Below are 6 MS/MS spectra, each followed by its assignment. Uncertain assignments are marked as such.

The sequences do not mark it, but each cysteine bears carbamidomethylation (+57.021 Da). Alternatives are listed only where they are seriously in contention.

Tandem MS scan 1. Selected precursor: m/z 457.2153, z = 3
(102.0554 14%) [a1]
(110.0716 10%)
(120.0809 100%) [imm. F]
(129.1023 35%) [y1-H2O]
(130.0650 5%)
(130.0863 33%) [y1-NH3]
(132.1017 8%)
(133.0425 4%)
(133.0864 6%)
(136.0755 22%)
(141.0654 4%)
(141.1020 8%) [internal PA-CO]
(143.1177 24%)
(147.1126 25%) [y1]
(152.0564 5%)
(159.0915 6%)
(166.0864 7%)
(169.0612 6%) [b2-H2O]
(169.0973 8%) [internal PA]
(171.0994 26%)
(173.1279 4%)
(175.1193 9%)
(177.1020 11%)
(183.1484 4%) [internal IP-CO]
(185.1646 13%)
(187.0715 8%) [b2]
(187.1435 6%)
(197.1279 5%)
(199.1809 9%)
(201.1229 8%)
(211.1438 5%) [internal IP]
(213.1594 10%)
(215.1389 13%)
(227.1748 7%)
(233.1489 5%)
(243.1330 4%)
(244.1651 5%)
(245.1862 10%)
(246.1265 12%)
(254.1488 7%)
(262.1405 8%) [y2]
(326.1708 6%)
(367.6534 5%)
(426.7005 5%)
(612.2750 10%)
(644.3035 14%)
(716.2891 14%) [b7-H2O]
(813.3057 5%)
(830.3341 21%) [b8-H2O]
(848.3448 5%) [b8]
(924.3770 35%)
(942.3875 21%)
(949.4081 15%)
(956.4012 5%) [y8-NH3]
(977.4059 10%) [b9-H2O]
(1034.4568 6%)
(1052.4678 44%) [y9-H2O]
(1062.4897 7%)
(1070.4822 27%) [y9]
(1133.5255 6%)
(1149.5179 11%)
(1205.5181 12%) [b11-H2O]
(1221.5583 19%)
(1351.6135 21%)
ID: EGIPALDNFLDK plus a calcium ion in place of two protons (+37.947 Da), site not determined
Match confidence: tentative, 40%

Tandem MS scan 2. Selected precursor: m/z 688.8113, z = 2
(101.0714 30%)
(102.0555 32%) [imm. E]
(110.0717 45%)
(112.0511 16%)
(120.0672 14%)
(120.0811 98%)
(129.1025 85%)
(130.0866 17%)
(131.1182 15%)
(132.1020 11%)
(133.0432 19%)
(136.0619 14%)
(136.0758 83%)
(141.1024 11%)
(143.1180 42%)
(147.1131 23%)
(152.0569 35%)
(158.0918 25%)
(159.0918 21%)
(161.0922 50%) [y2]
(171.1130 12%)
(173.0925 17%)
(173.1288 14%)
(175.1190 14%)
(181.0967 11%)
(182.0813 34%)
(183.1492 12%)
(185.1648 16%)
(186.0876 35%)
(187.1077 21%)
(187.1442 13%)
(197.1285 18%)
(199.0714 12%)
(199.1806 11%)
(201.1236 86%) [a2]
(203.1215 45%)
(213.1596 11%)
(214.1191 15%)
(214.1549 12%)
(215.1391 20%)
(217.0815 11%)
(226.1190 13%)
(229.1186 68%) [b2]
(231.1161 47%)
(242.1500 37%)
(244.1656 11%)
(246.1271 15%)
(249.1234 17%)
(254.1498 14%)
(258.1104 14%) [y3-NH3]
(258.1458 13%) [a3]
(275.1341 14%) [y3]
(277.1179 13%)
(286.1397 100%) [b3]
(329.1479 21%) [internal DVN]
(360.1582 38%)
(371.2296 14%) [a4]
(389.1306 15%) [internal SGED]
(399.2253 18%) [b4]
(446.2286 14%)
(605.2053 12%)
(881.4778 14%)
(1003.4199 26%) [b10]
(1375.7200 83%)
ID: DLGLSESGEDVNAA
Match confidence: good, 85%
Source protein: Protein disulfide-isomerase A4 (Pdia4, P08003)

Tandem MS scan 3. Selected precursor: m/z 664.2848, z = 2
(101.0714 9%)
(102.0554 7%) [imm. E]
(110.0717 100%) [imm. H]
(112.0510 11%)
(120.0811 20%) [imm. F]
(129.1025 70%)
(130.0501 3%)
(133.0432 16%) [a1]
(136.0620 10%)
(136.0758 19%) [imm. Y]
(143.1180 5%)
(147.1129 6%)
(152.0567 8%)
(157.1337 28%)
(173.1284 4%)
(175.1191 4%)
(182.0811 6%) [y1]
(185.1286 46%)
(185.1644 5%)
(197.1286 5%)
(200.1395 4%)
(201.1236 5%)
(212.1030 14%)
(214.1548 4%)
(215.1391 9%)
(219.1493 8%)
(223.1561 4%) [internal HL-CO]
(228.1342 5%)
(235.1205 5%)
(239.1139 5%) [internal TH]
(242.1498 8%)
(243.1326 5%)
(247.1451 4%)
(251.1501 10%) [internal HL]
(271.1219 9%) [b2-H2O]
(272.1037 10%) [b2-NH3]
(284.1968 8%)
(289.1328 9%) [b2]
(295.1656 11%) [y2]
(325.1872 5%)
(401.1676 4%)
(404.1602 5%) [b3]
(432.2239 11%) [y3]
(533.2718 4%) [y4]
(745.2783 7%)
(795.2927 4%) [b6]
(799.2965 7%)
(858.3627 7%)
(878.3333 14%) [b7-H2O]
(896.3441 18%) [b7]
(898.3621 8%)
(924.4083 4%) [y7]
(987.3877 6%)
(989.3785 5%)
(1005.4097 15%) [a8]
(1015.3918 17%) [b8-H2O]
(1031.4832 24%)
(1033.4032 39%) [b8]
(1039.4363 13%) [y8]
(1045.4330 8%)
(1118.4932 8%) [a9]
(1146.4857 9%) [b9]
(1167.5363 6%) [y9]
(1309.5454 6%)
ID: CKDDEFTHLY
Match confidence: firm, 99%
Source protein: Calreticulin (Calr, P14211)

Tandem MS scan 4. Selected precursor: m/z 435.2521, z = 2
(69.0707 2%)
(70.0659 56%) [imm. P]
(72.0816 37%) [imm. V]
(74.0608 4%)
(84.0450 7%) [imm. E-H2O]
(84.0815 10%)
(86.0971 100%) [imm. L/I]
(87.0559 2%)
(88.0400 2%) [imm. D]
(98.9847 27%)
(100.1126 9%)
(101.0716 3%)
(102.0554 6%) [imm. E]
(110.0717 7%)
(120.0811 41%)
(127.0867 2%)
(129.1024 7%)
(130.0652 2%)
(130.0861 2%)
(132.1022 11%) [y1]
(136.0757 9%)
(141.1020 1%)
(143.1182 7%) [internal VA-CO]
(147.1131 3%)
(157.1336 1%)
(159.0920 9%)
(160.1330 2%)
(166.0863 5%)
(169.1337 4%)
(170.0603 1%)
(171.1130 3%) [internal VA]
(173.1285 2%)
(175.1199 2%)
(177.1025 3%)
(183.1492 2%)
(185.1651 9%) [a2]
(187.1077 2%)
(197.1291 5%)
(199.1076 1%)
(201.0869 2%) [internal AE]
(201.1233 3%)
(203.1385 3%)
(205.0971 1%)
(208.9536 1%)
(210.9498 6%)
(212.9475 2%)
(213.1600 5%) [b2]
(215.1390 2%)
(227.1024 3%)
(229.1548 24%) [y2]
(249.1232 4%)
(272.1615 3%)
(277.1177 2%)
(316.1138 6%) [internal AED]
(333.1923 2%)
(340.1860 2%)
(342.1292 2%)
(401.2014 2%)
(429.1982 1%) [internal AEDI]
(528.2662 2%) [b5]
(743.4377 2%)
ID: LVAEDIPL
Match confidence: speculative, 30%

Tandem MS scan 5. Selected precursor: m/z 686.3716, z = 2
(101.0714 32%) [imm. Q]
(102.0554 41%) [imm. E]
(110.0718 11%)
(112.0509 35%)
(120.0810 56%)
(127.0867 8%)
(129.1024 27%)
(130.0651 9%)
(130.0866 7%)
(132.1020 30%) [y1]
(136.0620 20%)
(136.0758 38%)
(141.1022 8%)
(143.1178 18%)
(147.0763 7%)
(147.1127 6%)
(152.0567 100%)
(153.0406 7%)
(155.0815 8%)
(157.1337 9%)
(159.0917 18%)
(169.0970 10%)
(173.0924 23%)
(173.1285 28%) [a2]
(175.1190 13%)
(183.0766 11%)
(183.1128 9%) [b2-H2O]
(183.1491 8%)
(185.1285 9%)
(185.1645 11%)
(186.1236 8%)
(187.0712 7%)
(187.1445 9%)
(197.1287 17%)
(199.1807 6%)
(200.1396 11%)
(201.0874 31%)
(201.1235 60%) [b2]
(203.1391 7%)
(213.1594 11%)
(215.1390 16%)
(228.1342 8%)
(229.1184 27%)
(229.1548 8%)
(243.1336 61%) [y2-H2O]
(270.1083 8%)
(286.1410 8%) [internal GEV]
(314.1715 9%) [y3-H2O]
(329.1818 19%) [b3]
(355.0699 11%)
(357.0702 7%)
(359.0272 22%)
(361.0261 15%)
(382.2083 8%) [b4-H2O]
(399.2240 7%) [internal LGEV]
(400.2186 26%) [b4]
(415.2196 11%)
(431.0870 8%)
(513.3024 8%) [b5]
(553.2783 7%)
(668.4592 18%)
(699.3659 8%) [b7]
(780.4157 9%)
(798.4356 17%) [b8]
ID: SLQALGEVIEAEL
Match confidence: firm, 99%

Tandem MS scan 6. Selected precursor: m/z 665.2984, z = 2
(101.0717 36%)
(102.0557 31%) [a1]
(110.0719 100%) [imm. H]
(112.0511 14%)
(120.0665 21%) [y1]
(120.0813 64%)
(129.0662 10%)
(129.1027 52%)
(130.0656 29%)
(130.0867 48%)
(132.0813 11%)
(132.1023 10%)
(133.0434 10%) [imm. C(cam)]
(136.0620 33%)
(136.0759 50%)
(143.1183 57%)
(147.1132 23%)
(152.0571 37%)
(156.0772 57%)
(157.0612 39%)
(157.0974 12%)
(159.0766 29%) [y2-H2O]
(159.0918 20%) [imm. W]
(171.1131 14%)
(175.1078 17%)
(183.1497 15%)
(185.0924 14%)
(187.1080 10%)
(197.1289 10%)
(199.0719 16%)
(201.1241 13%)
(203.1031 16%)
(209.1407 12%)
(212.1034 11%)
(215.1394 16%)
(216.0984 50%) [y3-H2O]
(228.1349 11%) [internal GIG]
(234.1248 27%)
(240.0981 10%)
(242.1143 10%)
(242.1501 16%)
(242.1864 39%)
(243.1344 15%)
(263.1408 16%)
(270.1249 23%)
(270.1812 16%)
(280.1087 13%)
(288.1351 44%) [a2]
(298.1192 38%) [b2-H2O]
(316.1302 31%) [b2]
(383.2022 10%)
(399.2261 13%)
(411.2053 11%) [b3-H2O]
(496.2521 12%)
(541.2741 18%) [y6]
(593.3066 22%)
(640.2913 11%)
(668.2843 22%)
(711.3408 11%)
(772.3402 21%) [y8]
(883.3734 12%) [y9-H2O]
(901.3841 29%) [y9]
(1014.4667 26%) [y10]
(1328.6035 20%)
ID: EWIECAHGIGGT
Match confidence: good, 90%
Source protein: NADH dehydrogenase [ubiquinone] iron-sulfur protein 5 (Ndufs5, Q99LY9)

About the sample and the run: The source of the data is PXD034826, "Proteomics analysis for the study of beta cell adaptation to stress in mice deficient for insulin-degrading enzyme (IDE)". The biological source of the sample is Mus musculus. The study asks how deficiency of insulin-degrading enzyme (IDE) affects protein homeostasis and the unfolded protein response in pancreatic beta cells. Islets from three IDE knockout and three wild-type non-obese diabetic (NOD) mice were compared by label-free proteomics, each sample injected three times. The protease here was trypsin. The instrument used was timsTOF. Where isotope peaks gave a fragment's charge, it was converted to its singly charged m/z.